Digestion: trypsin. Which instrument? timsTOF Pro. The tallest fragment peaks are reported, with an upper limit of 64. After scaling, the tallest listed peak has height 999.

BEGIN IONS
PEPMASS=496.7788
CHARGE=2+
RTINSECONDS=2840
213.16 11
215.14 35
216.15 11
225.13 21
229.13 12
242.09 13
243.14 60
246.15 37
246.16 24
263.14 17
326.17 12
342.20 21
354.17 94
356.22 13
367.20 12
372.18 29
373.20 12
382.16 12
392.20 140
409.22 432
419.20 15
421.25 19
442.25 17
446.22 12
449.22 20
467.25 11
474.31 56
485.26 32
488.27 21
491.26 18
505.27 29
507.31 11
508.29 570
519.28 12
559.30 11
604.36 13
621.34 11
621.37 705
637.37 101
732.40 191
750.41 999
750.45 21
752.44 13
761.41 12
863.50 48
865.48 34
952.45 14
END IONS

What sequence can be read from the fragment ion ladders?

The neutral mass calculated from the precursor m/z 496.7788 and charge 2+ is 991.543 Da.

y ladder as read from the C-terminus, with water plus a proton (19.018) as the base:
y2 246.15: +227.13 = a gap, perhaps A + R, or L/I + N, or Q + V
y3 409.22: +163.07 = Y
y4 508.29: +99.07 = V
y5 621.37: +113.08 = L/I
y6 750.41: +129.04 = E
y7 863.50: +113.09 = L/I
The whole peptide (MH+) lies 129.05 above the last y ion, matching E

For the b series, read from the N-terminus and start from a proton (1.007):
b2 243.14: +242.13 = a gap, perhaps E + L/I, or K + N
b3 372.18: +129.04 = E
b4 485.26: +113.08 = L/I

Putting the steps together: ELELVY{227.13}. This is not a full sequence. L = Leu or Ile.

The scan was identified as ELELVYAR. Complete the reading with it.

227.13: AR, 227.138 by calculation
Peptide mass: 991.534 Da (calculated).

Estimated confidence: 99%
Peak annotations:
213.16	LV internal
215.14	a2
225.13	b2-H2O
229.13	y2-NH3
243.14	b2
246.15	y2
342.20	ELV internal
354.17	b3-H2O
356.22	LEL internal
367.20	y6-NH3^2
372.18	b3
392.20	y3-NH3
409.22	y3
467.25	b4-H2O
485.26	b4
488.27	precursor-NH3^2
491.26	y4-NH3
505.27	ELVY internal
508.29	y4
621.37	y5
732.40	y6-H2O
750.41	y6
863.50	y7